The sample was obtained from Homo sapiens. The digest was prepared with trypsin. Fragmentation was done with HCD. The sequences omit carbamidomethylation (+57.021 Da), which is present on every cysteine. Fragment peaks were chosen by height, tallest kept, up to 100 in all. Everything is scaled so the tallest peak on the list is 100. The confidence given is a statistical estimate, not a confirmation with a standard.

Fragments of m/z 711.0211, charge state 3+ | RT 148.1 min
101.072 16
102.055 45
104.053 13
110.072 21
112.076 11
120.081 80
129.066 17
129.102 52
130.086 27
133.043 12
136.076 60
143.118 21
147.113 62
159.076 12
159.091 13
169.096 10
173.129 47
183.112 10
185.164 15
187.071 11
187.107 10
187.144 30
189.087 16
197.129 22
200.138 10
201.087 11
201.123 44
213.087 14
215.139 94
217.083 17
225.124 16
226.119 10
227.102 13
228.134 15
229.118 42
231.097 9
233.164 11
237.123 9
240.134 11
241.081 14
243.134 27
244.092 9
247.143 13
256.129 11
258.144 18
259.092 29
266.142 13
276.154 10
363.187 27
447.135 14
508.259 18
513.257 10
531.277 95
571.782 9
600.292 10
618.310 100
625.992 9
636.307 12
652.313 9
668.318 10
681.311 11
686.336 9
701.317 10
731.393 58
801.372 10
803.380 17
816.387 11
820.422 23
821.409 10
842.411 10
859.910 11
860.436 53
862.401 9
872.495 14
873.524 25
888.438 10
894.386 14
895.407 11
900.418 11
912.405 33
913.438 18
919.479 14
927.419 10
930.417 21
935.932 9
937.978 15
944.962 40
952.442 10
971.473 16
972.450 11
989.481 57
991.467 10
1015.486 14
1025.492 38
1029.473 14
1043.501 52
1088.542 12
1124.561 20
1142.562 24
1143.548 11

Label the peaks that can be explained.
147.113 (y1); 276.154 (y2); 363.187 (y3); 531.277 (y5); 266.142 (y5 2+); 618.310 (y6); 731.393 (y7); 860.436 (y8); 989.481 (y9); 1088.542 (y10); 944.962 (y17 2+); 243.134 (b2); 930.417 (b8); 1043.501 (b9); 1142.562 (b10); 571.782 (b10 2+); 636.307 (b11 2+); 129.102 (y1-H2O); 130.086 (y1-NH3); 258.144 (y2-H2O); 971.473 (y9-H2O); 972.450 (y9-NH3); 225.124 (b2-H2O); 912.405 (b8-H2O); 1025.492 (b9-H2O); 1124.561 (b10-H2O); 102.055 (a1); 215.139 (a2); 159.076 (int(AS)); 169.096 (int(PA)); 173.129 (int(SL-CO)); 183.112 (int(SL-H2O)); 187.071 (int(N[+0.9840]A)); 189.087 (int(ES-CO)); 201.123 (int(SL)); 217.083 (int(ES)); 229.118 (int(IN[+0.9840])); 231.097 (int(EE-CO)); 241.081 (int(EE-H2O)); 256.129 (int(SPA)); 259.092 (int(EE))

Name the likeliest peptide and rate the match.
EIN[+0.9840]AREESLVEELSPASEK [0.99]